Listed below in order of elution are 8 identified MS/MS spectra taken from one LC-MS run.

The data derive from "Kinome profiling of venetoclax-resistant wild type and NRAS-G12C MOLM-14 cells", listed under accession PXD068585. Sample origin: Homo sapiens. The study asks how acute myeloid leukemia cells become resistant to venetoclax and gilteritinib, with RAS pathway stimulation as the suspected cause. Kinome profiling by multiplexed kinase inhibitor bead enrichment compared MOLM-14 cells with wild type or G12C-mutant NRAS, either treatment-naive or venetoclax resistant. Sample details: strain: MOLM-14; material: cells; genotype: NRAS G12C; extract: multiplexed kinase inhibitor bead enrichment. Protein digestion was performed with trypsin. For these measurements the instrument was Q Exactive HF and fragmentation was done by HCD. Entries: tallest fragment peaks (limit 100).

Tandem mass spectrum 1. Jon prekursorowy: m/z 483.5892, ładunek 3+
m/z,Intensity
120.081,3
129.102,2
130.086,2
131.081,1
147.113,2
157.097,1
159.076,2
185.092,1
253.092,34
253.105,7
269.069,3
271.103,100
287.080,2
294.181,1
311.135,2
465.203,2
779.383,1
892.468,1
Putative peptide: PSASTLLNHSFFK [highly likely, 90%]
Mass error: -0.1 ppm
Identified fragments: 147.113 -> y1 | 294.181 -> y2 | 779.383 -> y6 | 892.468 -> y7 | 185.092 -> b2 | 129.102 -> y1-H2O | 130.086 -> y1-NH3 | 157.097 -> a2 | 120.081 -> imm F

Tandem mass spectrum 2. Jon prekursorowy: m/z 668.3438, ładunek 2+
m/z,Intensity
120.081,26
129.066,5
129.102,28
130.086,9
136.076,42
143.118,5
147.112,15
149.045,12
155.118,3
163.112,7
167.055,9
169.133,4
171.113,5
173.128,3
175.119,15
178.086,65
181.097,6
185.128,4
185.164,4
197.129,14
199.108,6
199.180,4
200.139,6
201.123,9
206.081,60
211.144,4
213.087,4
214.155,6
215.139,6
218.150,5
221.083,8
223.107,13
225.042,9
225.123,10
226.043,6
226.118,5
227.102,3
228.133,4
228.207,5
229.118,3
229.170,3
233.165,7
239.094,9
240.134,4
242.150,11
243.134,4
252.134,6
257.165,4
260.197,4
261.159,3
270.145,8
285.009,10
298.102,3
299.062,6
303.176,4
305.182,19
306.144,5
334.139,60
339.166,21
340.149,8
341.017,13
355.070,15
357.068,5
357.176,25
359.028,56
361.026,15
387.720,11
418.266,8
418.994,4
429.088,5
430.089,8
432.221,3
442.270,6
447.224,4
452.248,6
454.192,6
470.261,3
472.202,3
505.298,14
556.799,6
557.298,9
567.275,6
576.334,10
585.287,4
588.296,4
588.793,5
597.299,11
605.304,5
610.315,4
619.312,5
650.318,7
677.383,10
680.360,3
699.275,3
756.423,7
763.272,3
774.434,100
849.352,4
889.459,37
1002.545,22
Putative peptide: (+42.01)-YQLDPTASISAK [highly likely, 90%]
Mass error: +0.9 ppm
Identified fragments: 147.112 -> y1 | 218.150 -> y2 | 305.182 -> y3 | 418.266 -> y4 | 505.298 -> y5 | 576.334 -> y6 | 677.383 -> y7 | 774.434 -> y8 | 387.720 -> y8++ | 889.459 -> y9 | 1002.545 -> y10 | 206.081 -> b1 | 334.139 -> b2 | 447.224 -> b3 | 129.102 -> y1-H2O | 130.086 -> y1-NH3 | 200.139 -> y2-H2O | 201.123 -> y2-NH3 | 756.423 -> y8-H2O | 556.799 -> y11-H2O++ | 557.298 -> y11-NH3++ | 178.086 -> a1 | 306.144 -> a2 | 171.113 -> int. PT-CO | 181.097 -> int. PT-H2O | 199.108 -> int. PT | 213.087 -> int. DP | 214.155 -> int. QL-CO | 229.118 -> int. LD | 242.150 -> int. QL | 252.134 -> int. PTA-H2O | 270.145 -> int. PTA | 357.176 -> int. QLD | 470.261 -> int. PTASI | 136.076 -> imm Y

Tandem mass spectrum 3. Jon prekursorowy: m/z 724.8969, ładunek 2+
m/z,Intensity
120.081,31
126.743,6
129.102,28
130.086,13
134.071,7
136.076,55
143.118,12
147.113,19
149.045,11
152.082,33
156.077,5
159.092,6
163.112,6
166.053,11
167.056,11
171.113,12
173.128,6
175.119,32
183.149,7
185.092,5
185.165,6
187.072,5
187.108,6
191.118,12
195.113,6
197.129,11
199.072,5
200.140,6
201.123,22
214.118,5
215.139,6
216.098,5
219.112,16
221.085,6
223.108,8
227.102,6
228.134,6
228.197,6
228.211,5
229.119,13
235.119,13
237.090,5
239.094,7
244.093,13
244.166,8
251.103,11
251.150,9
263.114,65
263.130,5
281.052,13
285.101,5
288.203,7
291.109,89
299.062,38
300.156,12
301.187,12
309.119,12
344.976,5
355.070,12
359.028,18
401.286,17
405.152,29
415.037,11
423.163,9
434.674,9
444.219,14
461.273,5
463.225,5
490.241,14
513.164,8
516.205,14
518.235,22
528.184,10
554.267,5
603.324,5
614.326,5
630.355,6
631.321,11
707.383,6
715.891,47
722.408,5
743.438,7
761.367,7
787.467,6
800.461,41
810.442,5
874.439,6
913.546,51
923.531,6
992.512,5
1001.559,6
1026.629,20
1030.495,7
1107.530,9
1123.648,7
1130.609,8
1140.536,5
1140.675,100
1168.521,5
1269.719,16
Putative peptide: (+42.01)-HENIIGINDIIR [highly likely, 90%]
Mass error: +0.6 ppm
Identified fragments: 175.119 -> y1 | 288.203 -> y2 | 401.286 -> y3 | 630.355 -> y5 | 743.438 -> y6 | 800.461 -> y7 | 913.546 -> y8 | 1026.629 -> y9 | 1140.675 -> y10 | 1269.719 -> y11 | 309.119 -> b2 | 423.163 -> b3 | 1123.648 -> y10-NH3 | 291.109 -> b2-H2O | 405.152 -> b3-H2O | 518.235 -> b4-H2O | 631.321 -> b5-H2O | 1030.495 -> b9-H2O | 152.082 -> a1 | 715.891 -> precursor-H2O++

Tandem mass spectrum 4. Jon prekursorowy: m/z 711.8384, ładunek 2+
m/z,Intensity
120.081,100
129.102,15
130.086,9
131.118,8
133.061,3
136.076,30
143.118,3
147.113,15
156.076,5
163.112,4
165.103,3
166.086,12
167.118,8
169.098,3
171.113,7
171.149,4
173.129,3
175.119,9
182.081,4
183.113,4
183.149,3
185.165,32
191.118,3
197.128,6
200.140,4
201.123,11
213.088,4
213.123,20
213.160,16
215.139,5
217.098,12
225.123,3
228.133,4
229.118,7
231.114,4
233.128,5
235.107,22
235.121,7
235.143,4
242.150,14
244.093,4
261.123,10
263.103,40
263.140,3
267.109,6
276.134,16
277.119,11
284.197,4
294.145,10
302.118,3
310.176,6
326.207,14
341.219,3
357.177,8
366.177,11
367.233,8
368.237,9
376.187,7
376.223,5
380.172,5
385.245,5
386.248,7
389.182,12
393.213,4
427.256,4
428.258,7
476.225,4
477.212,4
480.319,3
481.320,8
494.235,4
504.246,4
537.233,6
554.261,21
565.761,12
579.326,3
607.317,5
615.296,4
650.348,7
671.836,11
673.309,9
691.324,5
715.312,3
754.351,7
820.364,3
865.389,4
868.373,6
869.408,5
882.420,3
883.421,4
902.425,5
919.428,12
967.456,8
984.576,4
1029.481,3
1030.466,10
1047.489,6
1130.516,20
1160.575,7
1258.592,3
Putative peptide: FDLQVEHPYQF [almost certain, 99%]
Mass error: +0.5 ppm
Identified fragments: 166.086 -> y1 | 294.145 -> y2 | 554.261 -> y4 | 691.324 -> y5 | 820.364 -> y6 | 919.428 -> y7 | 1047.489 -> y8 | 1160.575 -> y9 | 263.103 -> b2 | 376.187 -> b3 | 504.246 -> b4 | 869.408 -> b7 | 276.134 -> y2-H2O | 277.119 -> y2-NH3 | 537.233 -> y4-NH3 | 1029.481 -> y8-H2O | 1030.466 -> y8-NH3 | 235.107 -> a2 | 341.219 -> int. LQV | 357.177 -> int. DLQ | 366.177 -> int. VEH | 389.182 -> int. PYQ | 494.235 -> int. QVEH | 120.081 -> imm F | 136.076 -> imm Y

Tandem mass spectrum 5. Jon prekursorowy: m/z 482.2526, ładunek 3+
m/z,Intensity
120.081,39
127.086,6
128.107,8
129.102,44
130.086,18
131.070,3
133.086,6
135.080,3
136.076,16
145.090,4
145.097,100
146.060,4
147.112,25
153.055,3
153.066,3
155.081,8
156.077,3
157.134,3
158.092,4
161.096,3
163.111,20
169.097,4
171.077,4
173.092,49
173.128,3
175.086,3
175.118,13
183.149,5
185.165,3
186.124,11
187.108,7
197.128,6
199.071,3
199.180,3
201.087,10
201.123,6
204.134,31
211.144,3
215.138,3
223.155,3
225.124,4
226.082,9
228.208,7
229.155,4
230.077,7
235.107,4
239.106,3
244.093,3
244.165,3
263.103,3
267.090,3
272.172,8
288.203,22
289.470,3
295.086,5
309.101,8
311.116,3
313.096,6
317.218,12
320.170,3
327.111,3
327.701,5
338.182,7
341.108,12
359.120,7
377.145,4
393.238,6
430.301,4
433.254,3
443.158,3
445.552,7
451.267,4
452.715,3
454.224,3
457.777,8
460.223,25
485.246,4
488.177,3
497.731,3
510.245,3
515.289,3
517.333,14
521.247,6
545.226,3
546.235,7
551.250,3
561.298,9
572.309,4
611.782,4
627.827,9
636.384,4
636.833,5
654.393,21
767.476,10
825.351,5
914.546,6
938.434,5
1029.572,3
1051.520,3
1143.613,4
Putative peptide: TAENDFLHSLLGK [almost certain, 99%]
Mass error: +0.1 ppm
Identified fragments: 147.112 -> y1 | 204.134 -> y2 | 317.218 -> y3 | 430.301 -> y4 | 517.333 -> y5 | 654.393 -> y6 | 327.701 -> y6++ | 767.476 -> y7 | 914.546 -> y8 | 457.777 -> y8++ | 1029.572 -> y9 | 515.289 -> y9++ | 1143.613 -> y10 | 572.309 -> y10++ | 636.833 -> y11++ | 173.092 -> b2 | 129.102 -> y1-H2O | 130.086 -> y1-NH3 | 186.124 -> y2-H2O | 187.108 -> y2-NH3 | 636.384 -> y6-H2O | 627.827 -> y11-H2O++ | 155.081 -> b2-H2O | 145.097 -> a2 | 173.128 -> int. SL-CO | 201.087 -> int. AE | 201.123 -> int. SL | 226.082 -> int. EN-H2O | 230.077 -> int. ND | 235.107 -> int. DF-CO | 244.093 -> int. EN | 263.103 -> int. DF | 320.170 -> int. LHS-H2O | 338.182 -> int. LHS | 341.108 -> int. END-H2O | 359.120 -> int. END | 377.145 -> int. NDF | 451.267 -> int. LHSL | 485.246 -> int. FLHS | 120.081 -> imm F

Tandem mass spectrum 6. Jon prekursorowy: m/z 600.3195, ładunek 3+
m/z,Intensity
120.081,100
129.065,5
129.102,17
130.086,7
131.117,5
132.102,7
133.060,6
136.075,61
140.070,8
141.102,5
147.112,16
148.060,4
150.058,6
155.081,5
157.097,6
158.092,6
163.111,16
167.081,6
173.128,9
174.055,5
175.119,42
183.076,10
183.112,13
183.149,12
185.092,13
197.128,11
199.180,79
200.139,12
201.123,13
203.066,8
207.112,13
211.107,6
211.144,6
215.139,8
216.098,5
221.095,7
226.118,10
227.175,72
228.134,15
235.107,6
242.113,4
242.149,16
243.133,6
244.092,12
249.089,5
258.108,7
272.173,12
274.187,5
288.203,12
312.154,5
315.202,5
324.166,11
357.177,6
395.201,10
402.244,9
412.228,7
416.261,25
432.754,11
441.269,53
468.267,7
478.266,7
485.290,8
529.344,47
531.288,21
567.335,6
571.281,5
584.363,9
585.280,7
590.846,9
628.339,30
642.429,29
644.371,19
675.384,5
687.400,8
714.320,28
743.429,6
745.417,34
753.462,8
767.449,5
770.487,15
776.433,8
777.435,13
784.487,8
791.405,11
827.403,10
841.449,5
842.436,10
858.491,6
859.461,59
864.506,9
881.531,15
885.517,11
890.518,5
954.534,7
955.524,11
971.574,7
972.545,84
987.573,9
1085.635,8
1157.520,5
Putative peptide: SVHAW(+3.99)EISDQLLQIR [highly likely, 90%]
Mass error: -0.4 ppm
Identified fragments: 175.119 -> y1 | 288.203 -> y2 | 416.261 -> y3 | 529.344 -> y4 | 642.429 -> y5 | 770.487 -> y6 | 885.517 -> y7 | 972.545 -> y8 | 1085.635 -> y9 | 324.166 -> b3 | 395.201 -> b4 | 585.280 -> b5 | 714.320 -> b6 | 827.403 -> b7 | 1157.520 -> b10 | 158.092 -> y1-NH3 | 753.462 -> y6-NH3 | 954.534 -> y8-H2O | 955.524 -> y8-NH3 | 478.266 -> y8-NH3++ | 357.177 -> int. DQL

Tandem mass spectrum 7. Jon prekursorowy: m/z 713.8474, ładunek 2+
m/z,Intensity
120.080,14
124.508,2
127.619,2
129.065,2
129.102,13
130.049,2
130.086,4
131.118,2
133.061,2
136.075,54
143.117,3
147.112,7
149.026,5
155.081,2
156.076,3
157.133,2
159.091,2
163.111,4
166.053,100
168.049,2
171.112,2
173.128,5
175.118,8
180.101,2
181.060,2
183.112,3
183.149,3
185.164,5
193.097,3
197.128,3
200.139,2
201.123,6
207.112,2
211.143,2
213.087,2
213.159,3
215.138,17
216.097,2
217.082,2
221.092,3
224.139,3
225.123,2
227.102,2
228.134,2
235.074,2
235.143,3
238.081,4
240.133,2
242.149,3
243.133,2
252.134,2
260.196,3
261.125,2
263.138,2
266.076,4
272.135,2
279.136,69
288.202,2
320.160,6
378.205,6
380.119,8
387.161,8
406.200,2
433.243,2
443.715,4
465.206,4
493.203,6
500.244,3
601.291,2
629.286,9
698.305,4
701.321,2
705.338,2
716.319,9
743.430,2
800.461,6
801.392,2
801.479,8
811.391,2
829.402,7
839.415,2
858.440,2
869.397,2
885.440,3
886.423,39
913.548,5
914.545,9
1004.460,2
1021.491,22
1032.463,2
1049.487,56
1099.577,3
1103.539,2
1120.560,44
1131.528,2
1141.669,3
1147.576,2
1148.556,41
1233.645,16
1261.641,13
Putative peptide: RDDLESLGYVLM(+15.99) [almost certain, 99%]
Mass error: -0.5 ppm
Identified fragments: 166.053 -> y1 | 279.136 -> y2 | 378.205 -> y3 | 272.135 -> b2 | 387.161 -> b3 | 500.244 -> b4 | 629.286 -> b5 | 716.319 -> b6 | 829.402 -> b7 | 886.423 -> b8 | 443.715 -> b8++ | 1049.487 -> b9 | 1148.556 -> b10 | 1261.641 -> b11 | 215.138 -> y2-CH4SO | 261.125 -> y2-H2O | 698.305 -> b6-H2O | 811.391 -> b7-H2O | 406.200 -> b7-H2O++ | 869.397 -> b8-NH3 | 1032.463 -> b9-NH3 | 1131.528 -> b10-NH3 | 601.291 -> a5 | 1021.491 -> a9 | 1120.560 -> a10 | 1233.645 -> a11 | 705.338 -> precursor-NH3++ | 143.117 -> int. LG-CO | 171.112 -> int. LG | 173.128 -> int. SL-CO | 183.112 -> int. SL-H2O | 185.164 -> int. VL-CO | 193.097 -> int. GY-CO | 201.123 -> int. SL | 213.159 -> int. VL | 217.082 -> int. ES | 221.092 -> int. GY | 225.123 -> int. LE-H2O | 235.143 -> int. YV-CO | 243.133 -> int. LE | 263.138 -> int. YV | 320.160 -> int. GYV | 433.243 -> int. LGYV | 136.075 -> imm Y

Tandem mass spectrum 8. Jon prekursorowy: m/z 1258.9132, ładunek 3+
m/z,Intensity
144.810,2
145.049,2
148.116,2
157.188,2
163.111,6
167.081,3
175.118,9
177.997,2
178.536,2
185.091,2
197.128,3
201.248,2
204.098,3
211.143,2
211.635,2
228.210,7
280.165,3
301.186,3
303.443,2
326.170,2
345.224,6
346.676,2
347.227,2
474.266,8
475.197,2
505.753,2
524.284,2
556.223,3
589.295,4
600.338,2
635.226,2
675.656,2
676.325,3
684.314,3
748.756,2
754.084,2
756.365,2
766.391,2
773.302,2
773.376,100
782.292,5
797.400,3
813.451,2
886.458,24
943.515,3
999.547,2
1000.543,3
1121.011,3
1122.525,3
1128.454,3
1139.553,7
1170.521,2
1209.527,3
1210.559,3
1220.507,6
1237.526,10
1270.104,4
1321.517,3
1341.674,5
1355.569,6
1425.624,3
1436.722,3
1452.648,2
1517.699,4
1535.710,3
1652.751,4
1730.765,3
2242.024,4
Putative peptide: C(+57.02)PS(+79.97)PLFLENVPSIPVEDDESQNNNLLPSDEGLR [highly likely, 85%]
Mass error: +1.2 ppm
Identified fragments: 175.118 -> y1 | 345.224 -> y3 | 474.266 -> y4 | 589.295 -> y5 | 676.325 -> y6 | 773.376 -> y7 | 886.458 -> y8 | 999.547 -> y9 | 1341.674 -> y12 | 1121.011 -> y20++ | 635.226 -> b5 | 782.292 -> b6 | 1237.526 -> b10 | 684.314 -> b6-H3PO4 | 797.400 -> b7-H3PO4 | 1139.553 -> b10-H3PO4 | 1220.507 -> b10-NH3 | 1436.722 -> b13-H3PO4 | 1209.527 -> a10 | 167.081 -> int. PS-H2O | 185.091 -> int. PS | 197.128 -> int. VP | 211.143 -> int. PL | 326.170 -> int. PVE | 475.197 -> int. PS(+79.97)PL | 556.223 -> int. PVEDD | 600.338 -> int. PLFLE